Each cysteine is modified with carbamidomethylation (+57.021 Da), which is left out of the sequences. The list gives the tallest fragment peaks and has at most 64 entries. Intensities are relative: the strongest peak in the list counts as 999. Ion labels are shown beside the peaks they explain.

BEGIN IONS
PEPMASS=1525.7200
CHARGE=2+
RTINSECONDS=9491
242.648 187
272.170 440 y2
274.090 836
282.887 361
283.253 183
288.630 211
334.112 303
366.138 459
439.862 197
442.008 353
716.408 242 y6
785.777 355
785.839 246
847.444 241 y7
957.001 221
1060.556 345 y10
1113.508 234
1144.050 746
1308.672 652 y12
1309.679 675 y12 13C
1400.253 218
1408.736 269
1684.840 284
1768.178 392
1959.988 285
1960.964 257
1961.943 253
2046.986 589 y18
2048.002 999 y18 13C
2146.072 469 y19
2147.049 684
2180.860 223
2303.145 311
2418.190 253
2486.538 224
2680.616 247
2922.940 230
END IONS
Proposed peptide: SLDM[+15.9949]DGNGVVSFEEFVTFAAAMTMVLPR
Reliability: good, 90%
Alternative assignments: none
Chemical formula: C134H208N32O43S3
Precursor mass error: +0.6 ppm
Explained intensity: 34%
Bond coverage: 7 of 27
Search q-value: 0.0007
From protein: EF-hand domain-containing protein (A0A671W847)
Species: Sparus aurata
Order taken from the database: S1-V9, S11-V16, T17-F18, T23-L26, P27-R28

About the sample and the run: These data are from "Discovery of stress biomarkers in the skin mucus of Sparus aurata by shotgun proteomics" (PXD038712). This sample is of Sparus aurata origin. Digestion was done with trypsin. Which instrument? Q Exactive.